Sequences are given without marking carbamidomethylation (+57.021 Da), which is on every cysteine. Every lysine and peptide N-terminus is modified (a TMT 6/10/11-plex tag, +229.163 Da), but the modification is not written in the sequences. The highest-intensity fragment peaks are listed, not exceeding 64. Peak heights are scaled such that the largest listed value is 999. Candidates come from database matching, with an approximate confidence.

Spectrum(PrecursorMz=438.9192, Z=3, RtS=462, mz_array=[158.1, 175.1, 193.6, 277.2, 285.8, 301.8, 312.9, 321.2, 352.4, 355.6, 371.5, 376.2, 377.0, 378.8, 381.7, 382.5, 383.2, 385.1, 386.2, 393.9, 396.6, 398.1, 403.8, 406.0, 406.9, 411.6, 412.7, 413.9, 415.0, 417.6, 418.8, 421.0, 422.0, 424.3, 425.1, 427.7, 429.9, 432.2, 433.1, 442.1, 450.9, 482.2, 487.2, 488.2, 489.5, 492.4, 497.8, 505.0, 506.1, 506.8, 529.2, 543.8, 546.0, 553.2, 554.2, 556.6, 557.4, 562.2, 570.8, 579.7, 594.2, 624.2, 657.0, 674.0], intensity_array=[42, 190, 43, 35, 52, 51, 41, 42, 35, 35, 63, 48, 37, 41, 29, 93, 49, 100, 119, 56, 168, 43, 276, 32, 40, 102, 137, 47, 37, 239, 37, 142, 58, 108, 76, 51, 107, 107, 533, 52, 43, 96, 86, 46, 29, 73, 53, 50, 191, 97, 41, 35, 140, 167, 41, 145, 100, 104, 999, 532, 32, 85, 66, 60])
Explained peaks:
- 175.1: y1+
- 385.1: b5++
- 386.2: b1+
- 432.2: y3+
- 433.1: parent-H2O+++
- 506.1: b7++
- 570.8: b8++
Potential peptides:
  RLAAQNQER (99%)
Mods: only the fixed ones | Elemental formula: C51[13C]4H96N19[15N]O17 | Calculated monoisotopic mass: 1313.7367 Da | Error: -0.7 ppm | Matched intensity: 32% | Bonds covered: 5 of 8 | Protein's organism: Mus musculus | Measured neutral mass: 1313.736 Da

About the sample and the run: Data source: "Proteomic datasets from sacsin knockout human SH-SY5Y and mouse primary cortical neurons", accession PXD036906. This sample is of Mus musculus origin. Enzyme: trypsin. Which fragmentation method? CID. The fragment scans are low resolution (about ±0.5 m/z).